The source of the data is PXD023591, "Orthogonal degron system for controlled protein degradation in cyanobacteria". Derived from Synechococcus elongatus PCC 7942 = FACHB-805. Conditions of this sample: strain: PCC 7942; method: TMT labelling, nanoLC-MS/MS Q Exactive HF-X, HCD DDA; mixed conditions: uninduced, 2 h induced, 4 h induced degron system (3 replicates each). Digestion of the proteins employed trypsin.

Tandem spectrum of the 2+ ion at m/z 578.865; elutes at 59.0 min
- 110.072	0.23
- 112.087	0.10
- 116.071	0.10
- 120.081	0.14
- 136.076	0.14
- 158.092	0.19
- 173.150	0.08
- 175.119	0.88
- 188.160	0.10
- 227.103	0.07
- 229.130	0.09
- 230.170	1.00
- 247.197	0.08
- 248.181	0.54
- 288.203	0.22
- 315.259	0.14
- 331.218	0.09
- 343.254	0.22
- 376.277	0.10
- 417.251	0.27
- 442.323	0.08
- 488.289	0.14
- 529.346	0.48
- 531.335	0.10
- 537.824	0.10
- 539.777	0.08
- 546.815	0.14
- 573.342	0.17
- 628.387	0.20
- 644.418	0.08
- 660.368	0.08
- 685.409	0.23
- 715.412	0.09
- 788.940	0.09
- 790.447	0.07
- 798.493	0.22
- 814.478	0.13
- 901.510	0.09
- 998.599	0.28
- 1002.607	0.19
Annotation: y1 (175.119), y5 (529.346), y7 (715.412), y8 (814.478), b1 (343.254), b2 (442.323), b4 (628.387), b5 (685.409), b6 (798.493), y1-NH3 (158.092), y2-NH3 (229.130), a1 (315.259), imm. R-NH3 (112.087), tag ion (230.170)
Best hit: [TMT6plex]-LVADGLLAR 0.99
Elemental formula: C49[13C]4H94N13[15N]O14 | Intensity explained: 52% | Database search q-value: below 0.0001